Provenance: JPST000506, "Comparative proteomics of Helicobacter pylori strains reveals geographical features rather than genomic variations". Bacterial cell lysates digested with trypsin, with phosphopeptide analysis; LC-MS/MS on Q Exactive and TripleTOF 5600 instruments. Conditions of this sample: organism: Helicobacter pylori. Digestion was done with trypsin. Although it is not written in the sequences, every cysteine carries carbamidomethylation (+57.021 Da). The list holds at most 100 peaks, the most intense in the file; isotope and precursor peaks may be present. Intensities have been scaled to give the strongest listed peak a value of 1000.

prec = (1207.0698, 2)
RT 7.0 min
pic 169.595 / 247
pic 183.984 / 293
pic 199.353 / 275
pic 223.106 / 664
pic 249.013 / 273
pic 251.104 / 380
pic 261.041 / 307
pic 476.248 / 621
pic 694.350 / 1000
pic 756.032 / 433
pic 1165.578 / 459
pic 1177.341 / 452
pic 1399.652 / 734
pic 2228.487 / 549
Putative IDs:
1. SYISTYGLEFSGLWDAFNSQK (90%)
Modified residues: none; Chemical formula: C112H157N25O35; Monoisotopic mass: 2412.1274 Da; Precursor error: -1.0 ppm; Share of listed intensity explained: 58%
Explained peaks: a2+ (223.106); b2+ (251.104); y4+ (476.248); y6+ (694.350); y10+ (1165.578); y12+ (1399.652)